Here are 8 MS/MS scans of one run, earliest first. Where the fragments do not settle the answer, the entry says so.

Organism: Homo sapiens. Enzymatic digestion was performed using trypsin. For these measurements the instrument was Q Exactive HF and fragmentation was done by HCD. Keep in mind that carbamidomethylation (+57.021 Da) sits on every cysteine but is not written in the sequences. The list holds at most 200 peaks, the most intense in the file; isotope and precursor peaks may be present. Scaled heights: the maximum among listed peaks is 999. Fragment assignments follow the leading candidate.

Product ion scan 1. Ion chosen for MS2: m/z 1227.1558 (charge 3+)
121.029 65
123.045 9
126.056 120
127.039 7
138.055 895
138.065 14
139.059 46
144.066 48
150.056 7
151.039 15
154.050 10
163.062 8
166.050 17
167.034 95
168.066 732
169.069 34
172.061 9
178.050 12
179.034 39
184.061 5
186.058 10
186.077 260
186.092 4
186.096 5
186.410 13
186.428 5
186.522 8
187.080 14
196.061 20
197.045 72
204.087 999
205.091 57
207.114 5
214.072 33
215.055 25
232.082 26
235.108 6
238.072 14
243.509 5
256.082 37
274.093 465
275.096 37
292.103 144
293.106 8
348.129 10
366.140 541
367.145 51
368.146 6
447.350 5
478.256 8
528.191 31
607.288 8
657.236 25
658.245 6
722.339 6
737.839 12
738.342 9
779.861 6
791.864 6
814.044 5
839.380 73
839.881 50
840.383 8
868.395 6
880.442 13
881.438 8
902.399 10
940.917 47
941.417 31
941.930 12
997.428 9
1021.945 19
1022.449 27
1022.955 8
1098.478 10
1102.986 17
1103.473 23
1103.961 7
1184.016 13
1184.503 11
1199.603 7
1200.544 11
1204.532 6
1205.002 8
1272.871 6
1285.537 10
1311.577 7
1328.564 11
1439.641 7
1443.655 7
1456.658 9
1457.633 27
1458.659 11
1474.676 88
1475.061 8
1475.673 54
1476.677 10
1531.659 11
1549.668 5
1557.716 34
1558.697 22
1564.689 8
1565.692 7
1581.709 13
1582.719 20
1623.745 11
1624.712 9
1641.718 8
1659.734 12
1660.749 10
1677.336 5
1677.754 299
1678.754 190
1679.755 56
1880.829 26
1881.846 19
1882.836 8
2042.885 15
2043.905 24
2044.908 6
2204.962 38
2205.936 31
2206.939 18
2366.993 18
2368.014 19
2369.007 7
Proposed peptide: unknown
Measured neutral mass: 3678.446 Da

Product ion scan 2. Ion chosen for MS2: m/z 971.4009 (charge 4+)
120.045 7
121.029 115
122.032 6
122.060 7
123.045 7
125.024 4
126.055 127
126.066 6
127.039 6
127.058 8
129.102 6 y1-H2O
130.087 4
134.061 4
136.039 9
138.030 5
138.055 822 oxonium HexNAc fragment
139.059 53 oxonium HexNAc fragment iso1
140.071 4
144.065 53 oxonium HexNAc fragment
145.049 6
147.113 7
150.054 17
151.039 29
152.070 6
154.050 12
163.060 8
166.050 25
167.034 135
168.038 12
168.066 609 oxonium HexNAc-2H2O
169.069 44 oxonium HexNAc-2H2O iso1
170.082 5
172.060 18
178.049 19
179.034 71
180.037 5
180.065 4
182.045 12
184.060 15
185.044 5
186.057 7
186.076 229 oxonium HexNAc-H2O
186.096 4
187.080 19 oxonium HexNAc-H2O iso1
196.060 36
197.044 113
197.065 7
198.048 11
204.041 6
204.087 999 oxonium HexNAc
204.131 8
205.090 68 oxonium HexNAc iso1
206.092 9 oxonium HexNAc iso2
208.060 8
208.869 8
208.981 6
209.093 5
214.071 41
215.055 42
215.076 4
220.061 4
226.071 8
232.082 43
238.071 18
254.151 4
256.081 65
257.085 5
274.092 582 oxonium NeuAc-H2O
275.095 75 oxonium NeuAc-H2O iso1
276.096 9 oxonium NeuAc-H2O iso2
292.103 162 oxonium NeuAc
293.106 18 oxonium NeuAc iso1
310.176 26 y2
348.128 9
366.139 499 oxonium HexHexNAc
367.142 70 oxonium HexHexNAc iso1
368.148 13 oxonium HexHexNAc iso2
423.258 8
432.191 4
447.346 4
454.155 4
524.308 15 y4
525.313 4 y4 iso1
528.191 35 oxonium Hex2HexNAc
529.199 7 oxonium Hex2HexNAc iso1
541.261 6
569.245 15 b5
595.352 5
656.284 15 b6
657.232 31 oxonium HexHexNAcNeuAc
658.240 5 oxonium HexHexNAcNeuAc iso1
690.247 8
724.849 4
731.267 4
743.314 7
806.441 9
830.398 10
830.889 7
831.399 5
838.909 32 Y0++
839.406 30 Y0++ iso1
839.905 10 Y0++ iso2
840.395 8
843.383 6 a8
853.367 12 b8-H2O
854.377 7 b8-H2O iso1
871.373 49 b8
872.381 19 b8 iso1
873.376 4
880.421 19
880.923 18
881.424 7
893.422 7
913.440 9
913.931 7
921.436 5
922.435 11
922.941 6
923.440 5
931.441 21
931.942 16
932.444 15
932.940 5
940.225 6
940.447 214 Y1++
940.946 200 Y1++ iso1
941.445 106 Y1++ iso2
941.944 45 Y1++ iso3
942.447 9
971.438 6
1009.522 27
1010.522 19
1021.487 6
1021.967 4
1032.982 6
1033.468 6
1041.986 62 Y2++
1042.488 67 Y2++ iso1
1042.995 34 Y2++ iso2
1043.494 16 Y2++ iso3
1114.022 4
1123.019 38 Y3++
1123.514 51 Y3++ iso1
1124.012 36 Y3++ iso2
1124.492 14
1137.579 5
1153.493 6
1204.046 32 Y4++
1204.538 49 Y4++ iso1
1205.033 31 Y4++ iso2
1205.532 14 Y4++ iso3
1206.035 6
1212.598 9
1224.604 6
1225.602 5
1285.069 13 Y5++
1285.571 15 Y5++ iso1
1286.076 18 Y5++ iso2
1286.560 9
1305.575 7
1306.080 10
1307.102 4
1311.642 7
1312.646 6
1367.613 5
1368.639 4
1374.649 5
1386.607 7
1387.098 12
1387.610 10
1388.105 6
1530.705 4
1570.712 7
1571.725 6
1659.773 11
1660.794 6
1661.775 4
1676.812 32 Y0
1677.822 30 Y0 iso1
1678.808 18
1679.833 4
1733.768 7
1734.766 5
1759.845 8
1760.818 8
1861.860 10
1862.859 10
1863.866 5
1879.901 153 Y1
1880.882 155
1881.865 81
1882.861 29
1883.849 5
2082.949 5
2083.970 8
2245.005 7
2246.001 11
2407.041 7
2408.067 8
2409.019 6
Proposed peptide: VTACHSSQPN[Glycan:HexNAc4Hex5NeuAc2]ATLYK with an M+1 precursor, probability 0.90
Monoisotopic mass: 3880.5713 Da | Protein match: Thyroxine-binding globulin (SERPINA7, P05543) | Taxon: Homo sapiens | Measured neutral mass: 3881.574 Da (M+1 peak)

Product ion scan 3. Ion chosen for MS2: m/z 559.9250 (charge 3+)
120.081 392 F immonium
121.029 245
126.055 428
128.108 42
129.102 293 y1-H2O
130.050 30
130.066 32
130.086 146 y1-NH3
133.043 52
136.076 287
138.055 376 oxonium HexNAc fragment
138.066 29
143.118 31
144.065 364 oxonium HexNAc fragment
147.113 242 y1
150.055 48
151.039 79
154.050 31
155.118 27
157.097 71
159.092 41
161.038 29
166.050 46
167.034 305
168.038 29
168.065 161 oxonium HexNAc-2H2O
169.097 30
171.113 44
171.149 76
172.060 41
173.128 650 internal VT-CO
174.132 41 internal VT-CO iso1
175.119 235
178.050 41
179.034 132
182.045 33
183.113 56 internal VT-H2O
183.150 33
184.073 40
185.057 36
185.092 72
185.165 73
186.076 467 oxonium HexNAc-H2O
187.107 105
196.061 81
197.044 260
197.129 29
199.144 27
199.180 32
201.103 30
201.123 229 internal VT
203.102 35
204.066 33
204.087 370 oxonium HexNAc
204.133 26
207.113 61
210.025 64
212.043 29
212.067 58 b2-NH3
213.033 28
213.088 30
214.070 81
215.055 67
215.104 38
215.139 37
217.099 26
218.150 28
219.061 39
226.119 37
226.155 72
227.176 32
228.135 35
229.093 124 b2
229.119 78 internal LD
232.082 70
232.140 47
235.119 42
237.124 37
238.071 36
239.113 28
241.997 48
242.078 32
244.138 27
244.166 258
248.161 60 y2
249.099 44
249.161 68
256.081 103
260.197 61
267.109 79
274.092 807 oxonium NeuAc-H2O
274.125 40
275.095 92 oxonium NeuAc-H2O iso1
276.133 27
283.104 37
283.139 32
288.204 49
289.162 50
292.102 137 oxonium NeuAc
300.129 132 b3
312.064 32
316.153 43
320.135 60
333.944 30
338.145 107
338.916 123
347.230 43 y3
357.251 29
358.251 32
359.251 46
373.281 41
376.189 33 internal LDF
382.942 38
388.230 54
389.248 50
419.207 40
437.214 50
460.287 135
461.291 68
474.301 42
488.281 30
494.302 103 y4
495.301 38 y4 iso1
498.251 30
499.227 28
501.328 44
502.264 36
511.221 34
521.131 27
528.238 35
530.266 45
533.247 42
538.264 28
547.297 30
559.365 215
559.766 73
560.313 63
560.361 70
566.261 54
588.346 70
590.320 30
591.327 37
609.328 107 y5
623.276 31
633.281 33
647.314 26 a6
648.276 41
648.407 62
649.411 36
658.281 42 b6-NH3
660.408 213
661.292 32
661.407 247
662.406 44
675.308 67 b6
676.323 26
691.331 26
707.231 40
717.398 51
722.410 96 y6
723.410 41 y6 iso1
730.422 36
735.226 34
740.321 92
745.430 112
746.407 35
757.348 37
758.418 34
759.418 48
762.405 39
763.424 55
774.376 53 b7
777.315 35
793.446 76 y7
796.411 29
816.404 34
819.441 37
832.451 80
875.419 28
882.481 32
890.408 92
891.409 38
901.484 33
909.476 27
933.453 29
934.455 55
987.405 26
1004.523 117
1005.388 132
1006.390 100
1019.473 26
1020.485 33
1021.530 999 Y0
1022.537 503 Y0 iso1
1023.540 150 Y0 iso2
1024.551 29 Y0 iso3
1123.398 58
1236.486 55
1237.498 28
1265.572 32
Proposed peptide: NNALDFVT[Glycan:O-HexNAc1Hex1NeuAc1]K, probability 0.90
Monoisotopic mass: 1676.7516 Da | Protein match: Apolipoprotein B-100 (APOB, P04114) | Taxon: Homo sapiens | Measured neutral mass: 1676.753 Da

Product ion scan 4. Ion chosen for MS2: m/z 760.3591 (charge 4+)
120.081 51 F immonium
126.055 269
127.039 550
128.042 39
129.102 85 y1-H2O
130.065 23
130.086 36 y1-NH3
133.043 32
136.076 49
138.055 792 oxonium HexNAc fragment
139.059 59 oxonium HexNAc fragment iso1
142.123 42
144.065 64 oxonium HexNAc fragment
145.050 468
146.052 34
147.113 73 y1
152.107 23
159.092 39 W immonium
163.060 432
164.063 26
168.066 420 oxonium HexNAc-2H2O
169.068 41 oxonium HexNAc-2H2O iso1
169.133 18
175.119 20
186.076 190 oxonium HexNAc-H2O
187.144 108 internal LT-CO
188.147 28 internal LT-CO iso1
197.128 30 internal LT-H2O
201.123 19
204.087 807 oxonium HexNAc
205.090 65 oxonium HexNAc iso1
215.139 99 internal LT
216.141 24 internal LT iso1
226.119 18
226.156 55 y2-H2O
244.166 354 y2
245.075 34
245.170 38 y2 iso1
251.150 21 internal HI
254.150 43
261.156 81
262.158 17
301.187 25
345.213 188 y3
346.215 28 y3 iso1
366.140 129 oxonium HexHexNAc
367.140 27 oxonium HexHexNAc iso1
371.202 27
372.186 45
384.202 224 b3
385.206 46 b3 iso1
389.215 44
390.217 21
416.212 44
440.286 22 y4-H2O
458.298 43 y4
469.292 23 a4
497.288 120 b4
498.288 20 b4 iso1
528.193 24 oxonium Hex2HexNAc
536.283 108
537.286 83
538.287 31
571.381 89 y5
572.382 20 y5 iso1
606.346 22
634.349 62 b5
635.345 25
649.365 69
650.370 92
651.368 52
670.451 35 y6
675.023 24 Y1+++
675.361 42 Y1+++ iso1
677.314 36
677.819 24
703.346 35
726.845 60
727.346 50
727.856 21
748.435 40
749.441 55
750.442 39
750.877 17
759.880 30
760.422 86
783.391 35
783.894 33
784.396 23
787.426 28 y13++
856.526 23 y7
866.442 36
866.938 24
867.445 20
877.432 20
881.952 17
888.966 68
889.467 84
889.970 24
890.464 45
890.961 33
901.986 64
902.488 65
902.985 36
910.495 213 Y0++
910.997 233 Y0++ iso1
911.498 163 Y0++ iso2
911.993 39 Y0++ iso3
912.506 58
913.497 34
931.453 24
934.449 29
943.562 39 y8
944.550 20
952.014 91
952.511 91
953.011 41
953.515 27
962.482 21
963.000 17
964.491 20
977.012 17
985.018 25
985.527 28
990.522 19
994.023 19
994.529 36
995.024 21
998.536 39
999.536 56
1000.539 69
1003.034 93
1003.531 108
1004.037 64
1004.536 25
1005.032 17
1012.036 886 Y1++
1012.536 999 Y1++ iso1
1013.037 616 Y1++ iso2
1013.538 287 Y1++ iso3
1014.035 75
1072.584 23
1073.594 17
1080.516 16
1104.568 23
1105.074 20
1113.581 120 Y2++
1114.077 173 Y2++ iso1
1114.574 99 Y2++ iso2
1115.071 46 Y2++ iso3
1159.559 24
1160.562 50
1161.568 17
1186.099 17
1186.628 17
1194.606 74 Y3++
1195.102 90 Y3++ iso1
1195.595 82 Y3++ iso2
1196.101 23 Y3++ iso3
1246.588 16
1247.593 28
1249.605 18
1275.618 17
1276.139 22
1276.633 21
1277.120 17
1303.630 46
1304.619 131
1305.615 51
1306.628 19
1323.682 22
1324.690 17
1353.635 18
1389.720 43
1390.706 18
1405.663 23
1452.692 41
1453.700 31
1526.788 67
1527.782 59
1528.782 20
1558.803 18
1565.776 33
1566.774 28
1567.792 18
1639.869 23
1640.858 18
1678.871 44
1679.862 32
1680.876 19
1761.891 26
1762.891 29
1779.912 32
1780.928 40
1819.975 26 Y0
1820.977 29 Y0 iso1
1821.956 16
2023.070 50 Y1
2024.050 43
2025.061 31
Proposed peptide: VFHIHN[Glycan:HexNAc2Hex5]ESWVLLTPK with an M+2 precursor, probability 0.90
Monoisotopic mass: 3035.4010 Da | Protein match: Attractin (ATRN, O75882) | Taxon: Homo sapiens | Measured neutral mass: 3037.407 Da (M+2 peak)

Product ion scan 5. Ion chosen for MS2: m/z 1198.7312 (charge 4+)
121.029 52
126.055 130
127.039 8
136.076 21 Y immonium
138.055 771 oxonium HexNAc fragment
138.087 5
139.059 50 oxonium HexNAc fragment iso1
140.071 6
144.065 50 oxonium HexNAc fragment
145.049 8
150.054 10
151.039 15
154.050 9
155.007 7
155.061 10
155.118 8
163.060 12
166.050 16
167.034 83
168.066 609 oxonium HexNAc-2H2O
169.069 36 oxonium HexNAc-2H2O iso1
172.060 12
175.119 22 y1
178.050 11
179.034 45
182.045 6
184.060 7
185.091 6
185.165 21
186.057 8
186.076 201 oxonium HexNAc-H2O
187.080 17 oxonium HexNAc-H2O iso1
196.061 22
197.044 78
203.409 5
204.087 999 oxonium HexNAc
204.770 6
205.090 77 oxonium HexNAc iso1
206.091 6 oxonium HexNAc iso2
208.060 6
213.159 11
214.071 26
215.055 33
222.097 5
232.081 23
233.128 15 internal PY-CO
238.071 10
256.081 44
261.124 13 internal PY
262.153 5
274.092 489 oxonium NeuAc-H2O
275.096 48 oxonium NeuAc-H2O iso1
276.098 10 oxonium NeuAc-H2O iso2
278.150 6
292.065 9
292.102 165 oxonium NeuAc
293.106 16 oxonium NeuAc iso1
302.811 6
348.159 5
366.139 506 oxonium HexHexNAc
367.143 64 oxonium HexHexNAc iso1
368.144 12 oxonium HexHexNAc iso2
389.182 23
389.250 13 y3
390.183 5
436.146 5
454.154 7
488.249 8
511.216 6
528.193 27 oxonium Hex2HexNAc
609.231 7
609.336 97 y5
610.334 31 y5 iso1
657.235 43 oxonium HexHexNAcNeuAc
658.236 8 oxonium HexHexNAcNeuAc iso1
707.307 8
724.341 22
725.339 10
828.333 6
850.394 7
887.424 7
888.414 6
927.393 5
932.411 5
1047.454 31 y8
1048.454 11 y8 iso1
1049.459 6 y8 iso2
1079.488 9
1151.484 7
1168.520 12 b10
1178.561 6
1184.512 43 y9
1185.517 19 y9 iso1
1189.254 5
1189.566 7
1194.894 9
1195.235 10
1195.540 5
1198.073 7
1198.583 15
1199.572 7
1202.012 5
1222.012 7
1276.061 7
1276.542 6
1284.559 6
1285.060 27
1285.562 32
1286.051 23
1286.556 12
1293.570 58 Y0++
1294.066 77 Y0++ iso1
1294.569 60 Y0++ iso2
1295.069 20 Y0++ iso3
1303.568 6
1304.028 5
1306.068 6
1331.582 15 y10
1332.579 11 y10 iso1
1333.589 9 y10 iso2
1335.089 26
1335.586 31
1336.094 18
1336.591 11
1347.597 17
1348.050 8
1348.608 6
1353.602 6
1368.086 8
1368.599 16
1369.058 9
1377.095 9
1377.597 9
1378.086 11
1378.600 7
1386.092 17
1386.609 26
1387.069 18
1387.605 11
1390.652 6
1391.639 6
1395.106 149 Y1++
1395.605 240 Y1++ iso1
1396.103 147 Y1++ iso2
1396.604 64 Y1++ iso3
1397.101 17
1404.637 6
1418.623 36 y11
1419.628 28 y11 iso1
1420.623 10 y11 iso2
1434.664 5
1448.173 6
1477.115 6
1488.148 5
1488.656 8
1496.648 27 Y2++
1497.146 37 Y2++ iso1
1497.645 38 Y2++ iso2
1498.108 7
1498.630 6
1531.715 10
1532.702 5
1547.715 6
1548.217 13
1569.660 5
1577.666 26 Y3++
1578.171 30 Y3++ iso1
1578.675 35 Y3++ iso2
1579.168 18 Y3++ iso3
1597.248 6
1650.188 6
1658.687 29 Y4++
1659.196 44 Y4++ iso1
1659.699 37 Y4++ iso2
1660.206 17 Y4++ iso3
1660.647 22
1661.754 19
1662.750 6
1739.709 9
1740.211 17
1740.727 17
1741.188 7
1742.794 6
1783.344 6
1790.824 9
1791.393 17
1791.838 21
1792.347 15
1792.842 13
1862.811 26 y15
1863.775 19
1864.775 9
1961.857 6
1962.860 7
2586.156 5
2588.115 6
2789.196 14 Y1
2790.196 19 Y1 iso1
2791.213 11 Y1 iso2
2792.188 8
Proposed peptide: SPYYN[Glycan:HexNAc4Hex5NeuAc2]VSDEISFHCYDGYTLR with an M+1 precursor, probability 0.90
Monoisotopic mass: 4789.8894 Da | Protein match: Complement factor B (CFB, P00751) | Taxon: Homo sapiens | Measured neutral mass: 4790.896 Da (M+1 peak)

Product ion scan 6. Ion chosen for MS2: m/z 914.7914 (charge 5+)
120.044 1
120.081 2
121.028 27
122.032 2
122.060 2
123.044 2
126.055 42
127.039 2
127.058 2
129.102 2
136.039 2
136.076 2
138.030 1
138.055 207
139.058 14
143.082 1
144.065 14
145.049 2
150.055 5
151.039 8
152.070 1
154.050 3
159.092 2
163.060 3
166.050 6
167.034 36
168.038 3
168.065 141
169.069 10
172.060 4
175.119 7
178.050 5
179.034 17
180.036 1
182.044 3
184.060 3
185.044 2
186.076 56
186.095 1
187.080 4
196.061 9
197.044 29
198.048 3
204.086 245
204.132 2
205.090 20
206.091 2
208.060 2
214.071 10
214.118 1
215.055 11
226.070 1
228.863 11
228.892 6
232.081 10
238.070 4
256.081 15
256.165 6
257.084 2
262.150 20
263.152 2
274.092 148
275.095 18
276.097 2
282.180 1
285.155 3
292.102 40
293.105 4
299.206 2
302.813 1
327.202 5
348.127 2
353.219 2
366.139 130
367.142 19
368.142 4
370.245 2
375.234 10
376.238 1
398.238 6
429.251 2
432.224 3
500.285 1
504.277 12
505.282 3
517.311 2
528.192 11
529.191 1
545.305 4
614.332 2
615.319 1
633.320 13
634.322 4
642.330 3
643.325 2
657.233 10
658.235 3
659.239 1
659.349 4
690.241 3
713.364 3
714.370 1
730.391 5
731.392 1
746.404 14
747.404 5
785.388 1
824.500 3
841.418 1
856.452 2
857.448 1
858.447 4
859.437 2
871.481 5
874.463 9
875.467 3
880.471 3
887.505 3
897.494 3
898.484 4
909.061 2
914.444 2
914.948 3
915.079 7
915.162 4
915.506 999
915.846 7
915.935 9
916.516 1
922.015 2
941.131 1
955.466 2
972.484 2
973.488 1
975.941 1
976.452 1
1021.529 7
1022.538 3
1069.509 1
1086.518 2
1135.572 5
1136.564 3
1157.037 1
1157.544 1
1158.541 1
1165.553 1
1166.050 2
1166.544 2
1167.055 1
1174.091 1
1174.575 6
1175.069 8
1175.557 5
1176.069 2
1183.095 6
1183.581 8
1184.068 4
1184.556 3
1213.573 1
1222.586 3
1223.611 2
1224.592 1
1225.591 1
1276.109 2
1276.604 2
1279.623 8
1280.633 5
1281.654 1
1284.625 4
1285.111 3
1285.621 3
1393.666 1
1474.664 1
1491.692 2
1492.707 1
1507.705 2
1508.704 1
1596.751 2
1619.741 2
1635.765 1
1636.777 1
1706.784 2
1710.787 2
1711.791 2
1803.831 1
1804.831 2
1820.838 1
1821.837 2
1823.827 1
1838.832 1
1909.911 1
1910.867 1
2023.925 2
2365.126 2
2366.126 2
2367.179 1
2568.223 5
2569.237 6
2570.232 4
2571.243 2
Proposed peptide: unknown
Measured neutral mass: 4568.921 Da

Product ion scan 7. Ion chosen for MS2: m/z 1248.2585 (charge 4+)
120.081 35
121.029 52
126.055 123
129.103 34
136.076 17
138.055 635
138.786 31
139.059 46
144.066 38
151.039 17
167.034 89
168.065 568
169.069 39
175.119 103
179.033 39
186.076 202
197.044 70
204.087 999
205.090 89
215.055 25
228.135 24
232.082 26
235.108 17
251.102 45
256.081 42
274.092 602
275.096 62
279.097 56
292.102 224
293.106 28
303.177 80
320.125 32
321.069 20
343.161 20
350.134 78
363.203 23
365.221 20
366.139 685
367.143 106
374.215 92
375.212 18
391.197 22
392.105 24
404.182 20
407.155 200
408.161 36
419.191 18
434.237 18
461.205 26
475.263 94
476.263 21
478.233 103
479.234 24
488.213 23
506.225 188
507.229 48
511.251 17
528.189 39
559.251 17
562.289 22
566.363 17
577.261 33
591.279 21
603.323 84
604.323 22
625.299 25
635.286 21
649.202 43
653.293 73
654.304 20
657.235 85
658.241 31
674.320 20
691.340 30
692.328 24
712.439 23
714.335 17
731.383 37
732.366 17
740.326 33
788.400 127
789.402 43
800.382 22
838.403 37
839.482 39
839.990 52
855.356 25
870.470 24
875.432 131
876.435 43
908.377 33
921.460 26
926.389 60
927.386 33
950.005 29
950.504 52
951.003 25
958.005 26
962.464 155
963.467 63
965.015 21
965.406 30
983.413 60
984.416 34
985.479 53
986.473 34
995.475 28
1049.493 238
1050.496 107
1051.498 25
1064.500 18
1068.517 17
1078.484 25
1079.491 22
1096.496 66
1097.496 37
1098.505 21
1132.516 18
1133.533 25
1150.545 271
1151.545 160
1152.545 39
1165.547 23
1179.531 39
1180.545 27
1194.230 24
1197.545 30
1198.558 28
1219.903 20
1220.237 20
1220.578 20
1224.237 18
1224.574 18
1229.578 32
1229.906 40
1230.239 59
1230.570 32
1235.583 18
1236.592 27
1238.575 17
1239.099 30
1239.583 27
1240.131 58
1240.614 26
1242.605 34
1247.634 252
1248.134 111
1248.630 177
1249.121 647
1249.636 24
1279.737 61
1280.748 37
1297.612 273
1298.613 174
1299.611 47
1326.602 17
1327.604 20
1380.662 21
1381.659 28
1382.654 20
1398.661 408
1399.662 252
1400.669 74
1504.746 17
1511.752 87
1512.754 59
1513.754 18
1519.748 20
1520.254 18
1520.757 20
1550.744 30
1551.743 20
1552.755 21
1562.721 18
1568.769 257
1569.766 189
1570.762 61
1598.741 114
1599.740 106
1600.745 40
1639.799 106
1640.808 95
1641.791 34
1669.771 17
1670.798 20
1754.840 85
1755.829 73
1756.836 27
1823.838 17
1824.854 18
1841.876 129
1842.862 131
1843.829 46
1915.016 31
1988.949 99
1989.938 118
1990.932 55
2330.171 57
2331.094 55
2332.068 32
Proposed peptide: not identified
Measured neutral mass: 4989.005 Da

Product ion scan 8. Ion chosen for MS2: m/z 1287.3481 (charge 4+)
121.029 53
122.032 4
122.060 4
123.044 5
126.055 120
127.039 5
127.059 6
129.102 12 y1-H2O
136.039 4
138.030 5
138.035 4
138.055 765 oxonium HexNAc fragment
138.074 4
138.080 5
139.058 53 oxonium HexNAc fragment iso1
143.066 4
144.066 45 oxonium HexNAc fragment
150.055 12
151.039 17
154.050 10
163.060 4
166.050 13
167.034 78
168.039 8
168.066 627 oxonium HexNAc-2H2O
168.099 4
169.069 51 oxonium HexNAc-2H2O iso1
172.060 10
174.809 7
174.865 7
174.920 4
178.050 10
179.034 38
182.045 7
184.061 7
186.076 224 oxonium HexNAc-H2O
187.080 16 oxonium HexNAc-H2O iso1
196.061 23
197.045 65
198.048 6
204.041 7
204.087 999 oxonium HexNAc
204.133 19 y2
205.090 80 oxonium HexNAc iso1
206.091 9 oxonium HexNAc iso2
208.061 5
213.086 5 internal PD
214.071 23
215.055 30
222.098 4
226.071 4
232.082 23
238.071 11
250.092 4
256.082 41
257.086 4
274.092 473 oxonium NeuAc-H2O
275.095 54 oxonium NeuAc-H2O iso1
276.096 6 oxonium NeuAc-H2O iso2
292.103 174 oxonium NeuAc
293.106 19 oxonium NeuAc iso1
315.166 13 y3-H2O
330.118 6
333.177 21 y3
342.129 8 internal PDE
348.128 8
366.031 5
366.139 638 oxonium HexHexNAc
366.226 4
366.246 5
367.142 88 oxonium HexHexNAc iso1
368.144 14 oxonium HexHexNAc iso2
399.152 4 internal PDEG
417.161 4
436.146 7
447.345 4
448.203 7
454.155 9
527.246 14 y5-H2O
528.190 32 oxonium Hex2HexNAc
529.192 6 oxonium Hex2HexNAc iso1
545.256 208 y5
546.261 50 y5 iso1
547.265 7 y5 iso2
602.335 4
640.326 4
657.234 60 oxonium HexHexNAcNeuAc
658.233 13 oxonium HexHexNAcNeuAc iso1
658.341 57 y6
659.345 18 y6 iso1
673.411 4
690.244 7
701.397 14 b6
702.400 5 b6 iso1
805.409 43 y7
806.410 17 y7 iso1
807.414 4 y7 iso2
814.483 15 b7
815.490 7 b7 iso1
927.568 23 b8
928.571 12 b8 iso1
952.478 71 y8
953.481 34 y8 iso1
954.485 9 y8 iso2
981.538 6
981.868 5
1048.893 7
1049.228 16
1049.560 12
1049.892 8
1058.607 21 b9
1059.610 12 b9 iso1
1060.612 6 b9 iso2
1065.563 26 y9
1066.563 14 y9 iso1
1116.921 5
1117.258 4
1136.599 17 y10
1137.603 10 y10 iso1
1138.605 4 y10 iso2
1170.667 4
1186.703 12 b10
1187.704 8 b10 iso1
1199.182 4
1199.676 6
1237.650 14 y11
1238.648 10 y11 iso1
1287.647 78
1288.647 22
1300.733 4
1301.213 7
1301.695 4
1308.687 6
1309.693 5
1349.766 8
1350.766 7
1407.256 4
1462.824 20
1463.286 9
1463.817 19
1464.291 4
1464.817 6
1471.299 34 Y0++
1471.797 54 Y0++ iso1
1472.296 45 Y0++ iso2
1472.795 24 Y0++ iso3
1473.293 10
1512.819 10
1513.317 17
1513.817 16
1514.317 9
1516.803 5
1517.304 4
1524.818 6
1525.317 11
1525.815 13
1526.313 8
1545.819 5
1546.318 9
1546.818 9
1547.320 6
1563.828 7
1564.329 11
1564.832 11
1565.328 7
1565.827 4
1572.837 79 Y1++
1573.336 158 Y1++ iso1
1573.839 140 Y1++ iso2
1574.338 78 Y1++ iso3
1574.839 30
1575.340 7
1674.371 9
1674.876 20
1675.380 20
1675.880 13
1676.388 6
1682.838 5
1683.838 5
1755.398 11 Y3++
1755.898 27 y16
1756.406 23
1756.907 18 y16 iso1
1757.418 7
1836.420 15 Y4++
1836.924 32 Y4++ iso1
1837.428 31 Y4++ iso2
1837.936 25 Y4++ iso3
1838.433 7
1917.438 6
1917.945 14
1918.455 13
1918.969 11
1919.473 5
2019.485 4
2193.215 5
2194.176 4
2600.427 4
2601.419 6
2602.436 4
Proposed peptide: KLSSWVLLMKYLGN[Glycan:HexNAc4Hex5NeuAc2]ATAIFFLPDEGK, probability 0.90
Monoisotopic mass: 5145.3548 Da | Protein match: Alpha-1-antitrypsin (SERPINA1, P01009) | Taxon: Homo sapiens | Measured neutral mass: 5145.363 Da